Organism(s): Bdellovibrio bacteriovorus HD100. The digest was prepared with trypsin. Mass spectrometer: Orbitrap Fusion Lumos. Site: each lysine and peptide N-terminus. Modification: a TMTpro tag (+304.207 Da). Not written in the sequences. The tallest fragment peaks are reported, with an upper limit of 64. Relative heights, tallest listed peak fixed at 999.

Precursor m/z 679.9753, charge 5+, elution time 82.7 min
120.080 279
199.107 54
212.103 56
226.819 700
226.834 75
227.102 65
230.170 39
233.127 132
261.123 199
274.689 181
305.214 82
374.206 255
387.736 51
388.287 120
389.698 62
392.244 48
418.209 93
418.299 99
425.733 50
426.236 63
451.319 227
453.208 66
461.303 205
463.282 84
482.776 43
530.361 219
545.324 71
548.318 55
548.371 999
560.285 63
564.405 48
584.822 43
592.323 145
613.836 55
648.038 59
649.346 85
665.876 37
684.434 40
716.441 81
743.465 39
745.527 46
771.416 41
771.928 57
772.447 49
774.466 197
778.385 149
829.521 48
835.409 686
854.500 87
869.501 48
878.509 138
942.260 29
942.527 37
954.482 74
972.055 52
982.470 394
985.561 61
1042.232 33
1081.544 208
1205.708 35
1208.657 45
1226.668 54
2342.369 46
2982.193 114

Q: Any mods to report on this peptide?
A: Modifications to report: none.

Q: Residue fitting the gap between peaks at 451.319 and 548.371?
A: A residue mass of 97.053, that of proline (P), matches the observed gap of 97.052.

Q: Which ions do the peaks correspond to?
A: 120.080 imm F; 199.107 int PE-CO; 212.103 int PN; 227.102 int PE; 233.127 int PY-CO; 261.123 int PY; 274.689 y2++; 305.214 intact tag; 374.206 int PYL; 387.736 y4++; 392.244 b1; 451.319 y1; 453.208 int PGSPN; 463.282 b2; 530.361 y2-H2O; 548.371 y2; 560.285 int PYLW; 592.323 b3; 613.836 y9++; 648.038 y12+++; 649.346 b4; 684.434 int PKPG; 716.441 int WPK; 774.466 y4; 778.385 b5; 829.521 int LWPK; 835.409 b6; 869.501 y11-H2O++; 878.509 y11++; 954.482 a7; 982.470 b7; 985.561 y6; 1081.544 b8; 1208.657 y9-H2O; 1226.668 y9

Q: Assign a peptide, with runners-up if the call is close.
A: SAEGEGFVPYLWPKPGSPNPEPK
P(correct): 99%

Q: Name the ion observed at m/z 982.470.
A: The ion b7 gives the peak at m/z 982.470; it corresponds to the first 7 residues (SAEGEGF), charge 1+.

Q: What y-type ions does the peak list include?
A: y1, y2, y4, y6, y9, y11 and y12.

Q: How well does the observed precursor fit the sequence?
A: The mass error is +0.5 ppm, as the calculated m/z is 679.9749.

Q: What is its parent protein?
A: Methyl-accepting chemotaxis protein (Bd3092, Q6MIQ9), residues 141 to 163.